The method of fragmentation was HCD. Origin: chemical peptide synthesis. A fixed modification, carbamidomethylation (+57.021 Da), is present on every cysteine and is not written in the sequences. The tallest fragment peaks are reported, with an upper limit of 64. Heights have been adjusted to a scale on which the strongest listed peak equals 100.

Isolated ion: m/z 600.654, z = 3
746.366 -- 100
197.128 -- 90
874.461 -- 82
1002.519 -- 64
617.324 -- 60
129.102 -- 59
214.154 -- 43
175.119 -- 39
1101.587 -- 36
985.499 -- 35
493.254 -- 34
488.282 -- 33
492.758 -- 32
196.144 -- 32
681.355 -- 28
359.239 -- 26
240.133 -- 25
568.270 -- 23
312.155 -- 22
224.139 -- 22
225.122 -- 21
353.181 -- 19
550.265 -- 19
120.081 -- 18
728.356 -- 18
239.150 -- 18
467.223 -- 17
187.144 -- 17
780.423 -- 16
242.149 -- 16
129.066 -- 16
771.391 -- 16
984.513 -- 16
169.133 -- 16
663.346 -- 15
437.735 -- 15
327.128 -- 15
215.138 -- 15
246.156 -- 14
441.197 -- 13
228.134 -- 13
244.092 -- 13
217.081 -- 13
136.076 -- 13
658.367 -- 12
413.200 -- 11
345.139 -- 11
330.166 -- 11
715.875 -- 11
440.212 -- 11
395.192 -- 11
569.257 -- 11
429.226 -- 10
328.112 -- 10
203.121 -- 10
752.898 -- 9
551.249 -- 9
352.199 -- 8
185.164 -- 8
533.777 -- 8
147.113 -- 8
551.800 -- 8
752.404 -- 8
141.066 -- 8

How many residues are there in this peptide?
15 amino acid residues.

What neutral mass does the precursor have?
The m/z less the proton mass (1.00728), all multiplied by 3, is 1798.940 Da.

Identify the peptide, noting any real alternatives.
QLQDTLVQKEEELAR (prob. 99%)

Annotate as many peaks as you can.
175.119 = y1, 187.144 = int. TL-28, 197.128 = int. TL-18, 214.154 = a2, 215.138 = int. TL, 217.081 = int. DT, 224.139 = b2-18, 225.122 = b2-17, 228.134 = int. VQ, 242.149 = b2, 244.092 = int. QD, 246.156 = y2, 312.155 = int. DTL-18, 327.128 = int. QDT-18, 330.166 = int. DTL, 345.139 = int. QDT, 352.199 = b3-18, 353.181 = b3-17, 359.239 = y3, 429.226 = y7-17^2, 437.735 = y7^2, 467.223 = b4-18, 488.282 = y4, 492.758 = y8-18^2, 493.254 = y8-17^2, 568.270 = b5-18, 569.257 = b5-17, 617.324 = y5, 658.367 = y11^2, 681.355 = b6-18, 715.875 = y12^2, 728.356 = y6-18, 746.366 = y6, 771.391 = y13-17^2, 780.423 = b7-18, 874.461 = y7, 984.513 = y8-18, 985.499 = y8-17, 1002.519 = y8, 1101.587 = y9

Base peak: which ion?
m/z 746.366 is identified as y6, representing the last 6 residues (EEELAR), charge 1+.

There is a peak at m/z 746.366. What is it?
m/z: 746.366 | Ion: y6 | Description: the last 6 residues (EEELAR), charge 1+